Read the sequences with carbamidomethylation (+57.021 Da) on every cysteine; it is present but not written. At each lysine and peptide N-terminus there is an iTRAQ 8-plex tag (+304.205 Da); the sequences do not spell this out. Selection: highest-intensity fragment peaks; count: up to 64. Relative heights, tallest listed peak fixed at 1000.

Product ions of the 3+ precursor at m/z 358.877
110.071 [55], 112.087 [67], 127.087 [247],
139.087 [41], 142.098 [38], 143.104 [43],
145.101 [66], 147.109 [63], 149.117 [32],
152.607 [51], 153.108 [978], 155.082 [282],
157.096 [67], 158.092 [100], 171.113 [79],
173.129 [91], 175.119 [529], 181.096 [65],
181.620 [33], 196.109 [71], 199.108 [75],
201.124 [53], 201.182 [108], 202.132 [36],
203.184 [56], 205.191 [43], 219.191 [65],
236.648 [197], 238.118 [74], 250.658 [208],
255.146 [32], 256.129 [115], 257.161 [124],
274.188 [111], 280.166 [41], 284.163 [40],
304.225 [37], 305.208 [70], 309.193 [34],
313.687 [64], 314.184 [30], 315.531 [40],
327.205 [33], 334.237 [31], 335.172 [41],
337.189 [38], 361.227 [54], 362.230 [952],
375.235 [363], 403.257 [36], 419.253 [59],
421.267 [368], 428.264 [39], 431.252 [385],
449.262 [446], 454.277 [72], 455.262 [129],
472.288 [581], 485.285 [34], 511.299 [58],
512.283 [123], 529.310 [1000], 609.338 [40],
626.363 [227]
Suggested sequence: GSPGPTVR
Estimated probability: 99%
Molecular formula: C39[13C]7H79N14[15N]O14 | Monoisotopic mass: 1073.6136 Da | Matched intensity: 72% | Bond coverage: 7 of 7 | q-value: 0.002 | Residues whose order the peaks leave open: none
Identified fragments: {"y5": 529.31, "b1": 362.23, "y4": 472.29, "y1": 175.12, "b2": 449.26, "b2-H2O": 431.25, "a2": 421.27, "y3": 375.24, "int PG": 155.08, "int PG-CO": 127.09, "y6": 626.36, "y4²⁺": 236.65, "y4-NH3": 455.26, "y2-NH3": 257.16, "y5-NH3": 512.28, "int GPT": 256.13, "y2": 274.19, "y1-NH3": 158.09, "int TV-CO": 173.13, "int PT-CO": 171.11, "int PT": 199.11, "int GPT-H2O": 238.12, "y4-H2O": 454.28, "immonium R-NH3": 112.09, "int PT-H2O": 181.10, "y6²⁺": 313.69, "y5-H2O": 511.30, "int TV": 201.12, "y6-NH3": 609.34, "a1": 334.24}

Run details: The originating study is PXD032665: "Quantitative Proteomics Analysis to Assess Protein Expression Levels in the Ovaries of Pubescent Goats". The biological material was derived from Capra hircus. The sample: strain: Anhui white goat; material: ovary; itraq mix: prepubertal and pubertal ovaries. Digest: trypsin. The experiment used Q Exactive HF as its mass spectrometer.